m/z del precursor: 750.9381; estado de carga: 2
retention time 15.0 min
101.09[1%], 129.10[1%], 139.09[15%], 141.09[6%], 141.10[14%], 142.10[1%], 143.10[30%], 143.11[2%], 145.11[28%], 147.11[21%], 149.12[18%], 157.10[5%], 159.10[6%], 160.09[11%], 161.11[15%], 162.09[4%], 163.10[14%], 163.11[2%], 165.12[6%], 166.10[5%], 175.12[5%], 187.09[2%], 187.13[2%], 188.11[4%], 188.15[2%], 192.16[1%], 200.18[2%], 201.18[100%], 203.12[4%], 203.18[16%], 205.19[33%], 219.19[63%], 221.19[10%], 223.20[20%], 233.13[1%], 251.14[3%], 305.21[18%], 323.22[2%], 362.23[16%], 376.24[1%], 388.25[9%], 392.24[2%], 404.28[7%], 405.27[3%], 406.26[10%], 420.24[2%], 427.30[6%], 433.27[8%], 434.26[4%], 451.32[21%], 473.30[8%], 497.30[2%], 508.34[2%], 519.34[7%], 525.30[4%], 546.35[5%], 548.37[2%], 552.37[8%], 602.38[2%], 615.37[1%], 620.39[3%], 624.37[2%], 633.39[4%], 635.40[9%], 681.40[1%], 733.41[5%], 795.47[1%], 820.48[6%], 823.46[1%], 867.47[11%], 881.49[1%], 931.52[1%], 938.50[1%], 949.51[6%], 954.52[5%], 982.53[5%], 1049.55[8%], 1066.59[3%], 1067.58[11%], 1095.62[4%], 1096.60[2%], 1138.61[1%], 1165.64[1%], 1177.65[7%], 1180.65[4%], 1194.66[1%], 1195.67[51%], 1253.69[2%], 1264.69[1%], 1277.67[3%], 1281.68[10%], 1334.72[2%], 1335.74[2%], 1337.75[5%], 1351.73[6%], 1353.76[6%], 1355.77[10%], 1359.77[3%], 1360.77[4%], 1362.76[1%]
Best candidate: [iTRAQ8plex]-TLTEAETK[iTRAQ8plex]
Match confidence: fairly high
Competing matches: nothing close
Precursor mass error: -2.7 ppm | Share of listed intensity explained: 11% | Cleavages seen: 6 of 7 | Measured neutral mass: 1499.862 Da
Labelled peaks: 305.21 -> cleaved tag | 406.26 -> b1 | 451.32 -> y1 | 519.34 -> b2 | 552.37 -> y2 | 602.38 -> b3-H2O | 620.39 -> b3 | 681.40 -> y3 | 820.48 -> b5 | 881.49 -> y5 | 949.51 -> b6 | 982.53 -> y6 | 1095.62 -> y7

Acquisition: The sample analysed here came from Acanthochromis polyacanthus. The sample: material: whole brain; time: juvenile, 5 weeks old; extract: protein, tryptic peptides, SCX fractionated; mixed channels: control and elevated CO2 (short-term, long-term, inter-generational) for sensitive and tolerant parental phenotypes. The digest was prepared with trypsin. These spectra were measured on Q Exactive HF.